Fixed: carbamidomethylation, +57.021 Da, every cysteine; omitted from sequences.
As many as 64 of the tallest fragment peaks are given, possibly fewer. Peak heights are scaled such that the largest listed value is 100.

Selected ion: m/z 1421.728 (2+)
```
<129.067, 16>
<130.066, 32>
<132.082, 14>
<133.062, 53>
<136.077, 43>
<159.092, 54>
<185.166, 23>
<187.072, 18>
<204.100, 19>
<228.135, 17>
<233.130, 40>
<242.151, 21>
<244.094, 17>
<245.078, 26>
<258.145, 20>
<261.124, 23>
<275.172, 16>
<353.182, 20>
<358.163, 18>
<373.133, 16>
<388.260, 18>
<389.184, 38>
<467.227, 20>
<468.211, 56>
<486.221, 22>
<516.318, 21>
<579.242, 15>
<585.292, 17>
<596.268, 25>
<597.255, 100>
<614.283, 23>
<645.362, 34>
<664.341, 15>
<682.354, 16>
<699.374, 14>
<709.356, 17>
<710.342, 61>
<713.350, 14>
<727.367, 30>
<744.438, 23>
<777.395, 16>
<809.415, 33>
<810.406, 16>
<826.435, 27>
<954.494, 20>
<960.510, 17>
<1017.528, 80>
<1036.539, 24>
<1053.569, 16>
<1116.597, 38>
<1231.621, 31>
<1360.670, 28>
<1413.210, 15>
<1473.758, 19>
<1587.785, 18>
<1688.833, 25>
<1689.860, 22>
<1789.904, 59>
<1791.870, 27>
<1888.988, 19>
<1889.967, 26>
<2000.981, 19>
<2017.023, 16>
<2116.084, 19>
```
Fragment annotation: y2 +QK = 275.172, y3 +I = 388.260, y4 +Q = 516.318, y5 +E = 645.362, y6 +V = 744.438, y8 +SE = 960.510, y9 +G = 1017.528, y10 +V = 1116.597, y11 +D = 1231.621, y12 +E = 1360.670, y13 +L = 1473.758, y14 +N = 1587.785, y15 +T = 1688.833, y16 +T = 1789.904, y17 +V = 1888.988, y18 +Q = 2017.023, y19 +V = 2116.084, b2 +QL = 242.151, b6 = 614.283, b7 +I = 727.367, b8 +V = 826.435, b9 +Q = 954.494, b10 +V = 1053.569, y2-17 = 258.145, b4-17 = 353.182, b5-18 = 467.227, b5-17 = 468.211, b6-18 = 596.268, b6-17 = 597.255, b7-18 = 709.356, b7-17 = 710.342, b8-17 = 809.415, b10-17 = 1036.539, a7 = 699.374, p-17(2+) = 1413.210, int. GA = 129.067, int. AD = 187.072, int. VQ = 228.135, int. GAD = 244.094, int. DE = 245.078, int. DEI = 358.163, int. EVEQ = 486.221
Best hit: QLGADEIVQVTTNLEDVGSEVEQIQK 0.99
Modified residues: none | Elemental formula: C120H200N32O47 | Calculated monoisotopic mass: 2841.4244 Da | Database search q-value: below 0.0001 | From protein: Sorbitol dehydrogenase (SDH, Q9FJ95) | Organism: Arabidopsis thaliana

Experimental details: The specimen is from Arabidopsis thaliana. Sample conditions: strain: Col-0; genotype: wild type; material: seedlings (cotyledons); treatment: lincomycin; time: 6 days after sowing; extract: soluble protein fraction. The protein sample was treated with trypsin for digestion. Tandem mass spectra were obtained on Q Exactive.